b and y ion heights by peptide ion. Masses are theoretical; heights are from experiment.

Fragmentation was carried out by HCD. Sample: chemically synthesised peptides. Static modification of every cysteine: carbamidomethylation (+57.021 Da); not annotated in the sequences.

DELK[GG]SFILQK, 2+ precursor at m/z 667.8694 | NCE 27
(735.440 : 100) y(6)
(545.835 : 70) y(8)^2+
(977.578 : 53) y(7)
(245.077 : 46) b(2)
(388.255 : 38) y(3)
(600.299 : 22) b(4)
(648.408 : 20) y(5)
(147.113 : 19) y(1)
(275.171 : 19) y(2)
(489.293 : 16) y(7)^2+
(947.483 : 16) b(7)
(1090.662 : 16) y(8)
(501.340 : 14) y(4)
(358.161 : 12) b(3)
(1060.567 : 11) b(8)
(1188.626 : 10) b(9)
(610.356 : 5) y(9)^2+
(834.399 : 5) b(6)
(687.331 : 4) b(5)

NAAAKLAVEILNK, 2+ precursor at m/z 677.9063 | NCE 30
(899.556 : 100) y(8)
(786.472 : 87) y(7)
(456.257 : 35) b(5)
(715.435 : 34) y(6)
(261.156 : 33) y(2)
(616.366 : 33) y(5)
(569.341 : 30) b(6)
(620.885 : 30) y(12)^2+
(374.240 : 25) y(3)
(487.324 : 16) y(4)
(640.378 : 15) b(7)
(981.573 : 13) b(10)
(739.446 : 12) b(8)
(147.113 : 11) y(1)
(868.489 : 11) b(9)
(1094.657 : 8) b(11)
(549.848 : 4) y(10)^2+
(328.162 : 2) b(4)
(585.366 : 1) y(11)^2+

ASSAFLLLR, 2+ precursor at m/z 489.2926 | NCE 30
(661.440 : 100) y(5)
(514.371 : 73) y(4)
(819.509 : 70) y(7)
(732.477 : 44) y(6)
(401.287 : 33) y(3)
(159.076 : 29) b(2)
(288.203 : 16) y(2)
(175.119 : 14) y(1)
(906.541 : 12) y(8)
(331.223 : 9) y(5)^2+
(246.108 : 6) b(3)
(317.146 : 3) b(4)
(464.214 : 2) b(5)

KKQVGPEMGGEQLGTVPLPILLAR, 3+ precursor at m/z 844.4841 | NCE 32
(892.598 : 100) y(8)
(682.461 : 21) y(6)
(1149.735 : 16) y(11)
(635.316 : 13) b(12)^2+
(691.858 : 9) b(13)^2+
(341.734 : 8) y(6)^2+
(770.893 : 7) b(15)^2+
(820.427 : 7) b(16)^2+
(129.102 : 6) b(2)^2+
(175.119 : 6) y(1)
(991.666 : 6) y(9)
(720.369 : 5) b(14)^2+
(1092.714 : 5) y(10)
(484.324 : 4) b(4)
(446.803 : 3) y(8)^2+
(472.324 : 3) y(4)
(571.287 : 3) b(11)^2+
(795.545 : 3) y(7)
(1141.567 : 3) b(11)
(1262.819 : 3) y(12)
(246.156 : 2) y(2)
(257.197 : 2) b(2)
(359.240 : 2) y(3)
(384.224 : 2) b(7)^2+
(385.256 : 2) b(3)
(541.346 : 2) b(5)
(767.441 : 2) b(7)
(898.482 : 2) b(8)
(1269.626 : 2) b(12)
(1012.524 : 1) b(10)

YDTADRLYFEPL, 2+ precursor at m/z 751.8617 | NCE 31
(229.155 : 100) y(2)
(1274.569 : 52) b(10)
(1145.526 : 10) b(9)
(998.458 : 8) b(8)
(132.102 : 5) y(1)
(279.098 : 4) b(2)
(835.394 : 4) b(7)
(722.310 : 3) b(6)
(1224.626 : 3) y(10)
(1052.541 : 2) y(8)
(358.197 : 1) y(3)
(1123.578 : 1) y(9)
(1339.653 : 1) y(11)

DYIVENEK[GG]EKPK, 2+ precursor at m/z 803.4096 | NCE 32
(279.098 : 100) b(2)
(1115.569 : 67) y(8)
(1214.638 : 65) y(9)
(392.182 : 57) b(3)
(244.166 : 37) y(2)
(986.527 : 35) y(7)
(607.822 : 28) y(9)^2+
(664.364 : 21) y(10)^2+
(372.261 : 16) y(3)
(743.441 : 12) y(5)
(872.484 : 11) y(6)
(1327.722 : 10) y(10)
(491.250 : 9) b(4)
(501.303 : 8) y(4)
(558.288 : 8) y(8)^2+
(493.767 : 5) y(7)^2+
(745.896 : 5) y(11)^2+
(863.378 : 4) b(7)
(147.113 : 3) y(1)
(620.293 : 3) b(5)
(1234.559 : 3) b(9)
(1105.516 : 2) b(8)
(1362.654 : 2) b(10)

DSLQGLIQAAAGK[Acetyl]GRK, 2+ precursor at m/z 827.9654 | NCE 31
(928.532 : 100) y(9)
(1041.616 : 74) y(10)
(1211.722 : 62) y(12)
(800.474 : 54) y(8)
(729.437 : 34) y(7)
(658.399 : 26) y(6)
(501.230 : 24) b(5)
(614.314 : 23) b(6)
(670.394 : 22) y(13)^2+
(587.362 : 19) y(5)
(606.365 : 17) y(12)^2+
(1154.700 : 17) y(11)
(770.452 : 14) y(15)^2+
(1339.781 : 12) y(13)
(360.235 : 9) y(3)
(726.936 : 9) y(14)^2+
(316.150 : 7) b(3)
(444.209 : 6) b(4)
(203.066 : 5) b(2)
(577.854 : 5) y(11)^2+
(147.113 : 4) y(1)
(521.312 : 4) y(10)^2+
(530.341 : 4) y(4)
(926.494 : 4) b(9)
(464.770 : 2) y(9)^2+
(997.531 : 2) b(10)
(303.214 : 1) y(2)

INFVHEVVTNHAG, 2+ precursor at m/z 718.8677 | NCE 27
(681.352 : 100) b(12)^2+
(963.464 : 100) y(9)
(375.203 : 99) b(3)
(645.833 : 77) b(11)^2+
(228.134 : 59) b(2)
(662.326 : 43) y(12)^2+
(482.236 : 41) y(9)^2+
(284.135 : 40) y(3)
(826.405 : 38) y(8)
(839.441 : 36) b(7)
(740.373 : 35) b(6)
(1153.600 : 35) b(10)
(611.330 : 33) b(5)
(697.363 : 31) y(7)
(938.509 : 28) b(8)
(1062.533 : 25) y(10)
(499.226 : 24) y(5)
(605.304 : 24) y(11)^2+
(598.294 : 21) y(6)
(474.271 : 20) b(4)
(531.770 : 16) y(10)^2+
(398.178 : 12) y(4)
(1209.601 : 12) y(11)
(1039.557 : 11) b(9)

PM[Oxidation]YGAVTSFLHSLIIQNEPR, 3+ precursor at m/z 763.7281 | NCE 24
(1023.044 : 100) y(18)^2+
(245.095 : 83) b(2)
(756.400 : 50) y(6)
(941.513 : 50) y(17)^2+
(1069.600 : 50) y(9)
(272.172 : 33) y(2)
(603.833 : 33) y(10)^2+
(610.792 : 33) b(11)^2+
(643.316 : 33) y(5)
(767.392 : 33) b(14)^2+
(869.484 : 33) y(7)
(877.483 : 33) y(15)^2+
(1009.506 : 33) b(18)^2+
(654.308 : 17) b(12)^2+
(982.568 : 17) y(8)